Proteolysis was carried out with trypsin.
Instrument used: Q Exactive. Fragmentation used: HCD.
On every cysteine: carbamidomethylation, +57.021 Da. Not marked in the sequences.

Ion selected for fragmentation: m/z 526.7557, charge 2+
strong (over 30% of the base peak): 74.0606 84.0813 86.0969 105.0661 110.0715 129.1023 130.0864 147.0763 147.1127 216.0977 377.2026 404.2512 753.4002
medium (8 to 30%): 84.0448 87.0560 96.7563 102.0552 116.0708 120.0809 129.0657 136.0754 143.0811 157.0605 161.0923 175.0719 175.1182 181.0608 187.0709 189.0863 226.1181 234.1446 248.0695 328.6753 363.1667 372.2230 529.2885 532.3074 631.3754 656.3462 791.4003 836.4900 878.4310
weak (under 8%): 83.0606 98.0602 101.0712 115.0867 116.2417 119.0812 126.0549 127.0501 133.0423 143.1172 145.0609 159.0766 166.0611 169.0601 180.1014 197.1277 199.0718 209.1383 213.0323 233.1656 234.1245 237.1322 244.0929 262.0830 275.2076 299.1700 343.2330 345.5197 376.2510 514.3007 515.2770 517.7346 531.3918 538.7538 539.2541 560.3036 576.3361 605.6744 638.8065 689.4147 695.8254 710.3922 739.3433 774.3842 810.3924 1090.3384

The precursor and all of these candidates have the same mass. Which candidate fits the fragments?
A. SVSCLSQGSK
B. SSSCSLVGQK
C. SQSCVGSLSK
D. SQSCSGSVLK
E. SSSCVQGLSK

Candidate E, SSSCVQGLSK.

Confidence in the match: confident, 99%
Fragment matches:
- Imm-Q-NH3, 84.0448
- Imm-K-NH3, 84.0813
- Imm-L/I, 86.0969
- Imm-Q, 101.0712
- y1-H2O, 129.1023
- y1-NH3, 130.0864
- Imm-C(cam), 133.0423
- a2, 147.0763
- y1, 147.1127
- b2-H2O, 157.0605
- b2, 175.0719
- y2, 234.1446
- b3-H2O, 244.0929
- int. QGL, 299.1700
- y4, 404.2512
- y5-H2O, 514.3007
- y5-NH3, 515.2770
- y5, 532.3074
- y6, 631.3754
- y7-NH3, 774.3842
- y7, 791.4003
- y8, 878.4310